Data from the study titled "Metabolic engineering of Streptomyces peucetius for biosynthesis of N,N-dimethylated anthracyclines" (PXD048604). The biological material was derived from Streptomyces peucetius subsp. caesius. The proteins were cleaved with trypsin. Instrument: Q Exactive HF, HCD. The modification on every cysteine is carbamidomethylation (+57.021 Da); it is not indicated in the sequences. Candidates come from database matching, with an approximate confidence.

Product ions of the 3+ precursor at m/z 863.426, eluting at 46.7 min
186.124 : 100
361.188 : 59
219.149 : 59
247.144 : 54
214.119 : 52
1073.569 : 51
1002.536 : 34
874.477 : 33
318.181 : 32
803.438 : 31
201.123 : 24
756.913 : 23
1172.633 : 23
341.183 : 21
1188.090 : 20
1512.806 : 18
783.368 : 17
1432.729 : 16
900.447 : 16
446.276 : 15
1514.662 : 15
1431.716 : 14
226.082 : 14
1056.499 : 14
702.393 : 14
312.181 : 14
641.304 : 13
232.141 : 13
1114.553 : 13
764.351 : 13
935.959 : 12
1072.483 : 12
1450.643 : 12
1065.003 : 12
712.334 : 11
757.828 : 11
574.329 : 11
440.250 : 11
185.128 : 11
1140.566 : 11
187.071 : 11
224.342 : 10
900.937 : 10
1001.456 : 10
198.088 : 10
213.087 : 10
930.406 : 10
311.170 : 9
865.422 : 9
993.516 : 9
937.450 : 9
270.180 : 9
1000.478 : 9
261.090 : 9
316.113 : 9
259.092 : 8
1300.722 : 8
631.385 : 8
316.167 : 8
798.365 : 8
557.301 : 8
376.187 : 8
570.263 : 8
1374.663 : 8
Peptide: NVFVEEAGDDPDKVAQATQQTLGR (confidence 0.99)
Organism: Streptomyces peucetius | Observed mass: 2587.256 Da
Peaks accounted for:
ion	m/z
a2	186.124
int(DP)	213.087
b2	214.119
y2	232.141
int(EE)	259.092
int(PDK)	341.183
b3	361.188
int(FVE)	376.187
int(PDKV)	440.250
y4	446.276
y5-17	557.301
y5	574.329
y6	702.393
y14(2+)	756.913
y7	803.438
y8	874.477
y17(2+)	900.447
y18(2+)	935.959
y19(2+)	1000.478
y9	1002.536
y20-17(2+)	1056.499
y20(2+)	1065.003
y10	1073.569
y21(2+)	1114.553
y11	1172.633
y22(2+)	1188.090
y12	1300.722
y14	1512.806
Likely also present: FVALMEAGEEPESEAAM[+15.9949]AAAEEHR (3+), giving b2 247.144, b3 318.181, y4 570.263, y5 641.304, y6 712.334, y8 930.406, y10 1072.483, y14 1514.662